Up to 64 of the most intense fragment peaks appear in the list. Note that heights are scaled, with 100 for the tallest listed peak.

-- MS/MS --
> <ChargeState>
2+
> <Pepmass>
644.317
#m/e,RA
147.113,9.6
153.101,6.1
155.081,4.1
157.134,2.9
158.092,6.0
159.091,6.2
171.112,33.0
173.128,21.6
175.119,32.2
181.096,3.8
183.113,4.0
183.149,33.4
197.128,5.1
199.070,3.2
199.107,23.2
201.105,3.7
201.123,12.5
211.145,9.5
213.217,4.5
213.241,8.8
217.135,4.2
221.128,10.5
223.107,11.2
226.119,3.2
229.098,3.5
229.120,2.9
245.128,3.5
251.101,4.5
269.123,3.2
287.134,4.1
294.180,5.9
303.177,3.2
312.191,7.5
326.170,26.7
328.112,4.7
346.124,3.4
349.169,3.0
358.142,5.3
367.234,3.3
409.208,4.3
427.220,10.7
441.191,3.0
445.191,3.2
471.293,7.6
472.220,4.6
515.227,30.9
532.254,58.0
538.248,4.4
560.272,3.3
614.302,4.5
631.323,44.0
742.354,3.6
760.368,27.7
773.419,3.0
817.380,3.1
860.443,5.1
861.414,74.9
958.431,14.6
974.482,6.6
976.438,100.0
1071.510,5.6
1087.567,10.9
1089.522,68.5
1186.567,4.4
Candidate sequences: {"TPLDTEVPMER": "99%"}
Modifications: none
Elemental formula: C54H90N14O20S
Cleavages seen: 8 of 10
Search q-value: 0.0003
Protein: Pyruvate carboxylase, mitochondrial (PC, P11498)
Residues: 820-830
Organism: Homo sapiens
Precursor neutral mass: 1286.619 Da
Fragment ions: y8 976.44; y7 861.41; y9 1089.52; y4 532.25; y5 631.32; internal PL-CO 183.15; a2 171.11; y1 175.12; y4-NH3 515.23; y6 760.37; internal PLD 326.17; b2 199.11; y8-H2O 958.43; internal LD-CO 201.12; b4 427.22; internal PL 211.15; b3 312.19; y1-NH3 158.09; b3-H2O 294.18; y9-H2O 1071.51; internal PME 358.14; internal VP 197.13; internal DTE-H2O 328.11; y10 1186.57; b4-H2O 409.21; y2-NH3 287.13; b2-H2O 181.10; internal PM-CO 201.11; y6-H2O 742.35; internal PM 229.10; internal DTE 346.12; internal DTEV 445.19; internal LD 229.12

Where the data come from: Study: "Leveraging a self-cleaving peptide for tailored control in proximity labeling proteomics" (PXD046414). Taxon: Homo sapiens. Sample conditions: material: cells; extract: streptavidin pull-down of biotinylated proteins. Protease used: trypsin. Recorded on Q Exactive HF. Note that fragments of known charge are reported as if singly charged.